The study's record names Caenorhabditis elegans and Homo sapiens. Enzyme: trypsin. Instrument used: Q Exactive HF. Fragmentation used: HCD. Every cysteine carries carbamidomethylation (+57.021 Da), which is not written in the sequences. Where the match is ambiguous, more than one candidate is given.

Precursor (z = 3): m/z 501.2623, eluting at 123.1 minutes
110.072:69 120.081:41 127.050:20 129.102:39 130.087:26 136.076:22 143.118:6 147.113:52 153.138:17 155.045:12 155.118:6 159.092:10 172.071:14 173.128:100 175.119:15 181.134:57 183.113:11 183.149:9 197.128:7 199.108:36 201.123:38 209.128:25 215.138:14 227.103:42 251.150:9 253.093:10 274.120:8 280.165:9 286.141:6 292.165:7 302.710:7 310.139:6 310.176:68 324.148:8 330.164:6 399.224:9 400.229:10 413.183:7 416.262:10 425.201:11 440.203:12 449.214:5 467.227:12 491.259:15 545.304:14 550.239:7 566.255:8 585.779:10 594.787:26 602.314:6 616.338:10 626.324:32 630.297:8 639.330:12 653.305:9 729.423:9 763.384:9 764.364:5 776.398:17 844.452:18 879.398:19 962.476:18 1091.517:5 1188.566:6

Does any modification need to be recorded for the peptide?
No, none to report.

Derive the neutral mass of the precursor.
Evaluating 3 × (m/z − 1.00728) gives 1500.765 Da.

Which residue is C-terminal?
K, that is, lysine.

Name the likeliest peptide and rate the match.
LSLPEWHTLDYK
Probability: 99%

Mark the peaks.
imm H at 110.072 | y1-H2O at 129.102 | y1-NH3 at 130.087 | imm Y at 136.076 | y1 at 147.113 | imm W at 159.092 | a2 at 173.128 | b2-H2O at 183.113 | internal TL-H2O at 197.128 | internal PE-CO at 199.108 | b2 at 201.123 | internal TL at 215.138 | internal PE at 227.103 | y2-H2O at 292.165 | y2 at 310.176 | internal WH at 324.148 | internal TLD at 330.164 | internal PEW at 413.183 | y3 at 425.201 | internal HTLD at 467.227 | internal PEWH at 550.239 | y9-H2O^2+ at 585.779 | y9^2+ at 594.787 | y5 at 639.330 | y6 at 776.398 | y7 at 962.476 | y8 at 1091.517 | y9 at 1188.566

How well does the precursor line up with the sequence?
The expected m/z is 501.2610, making the error +2.5 ppm.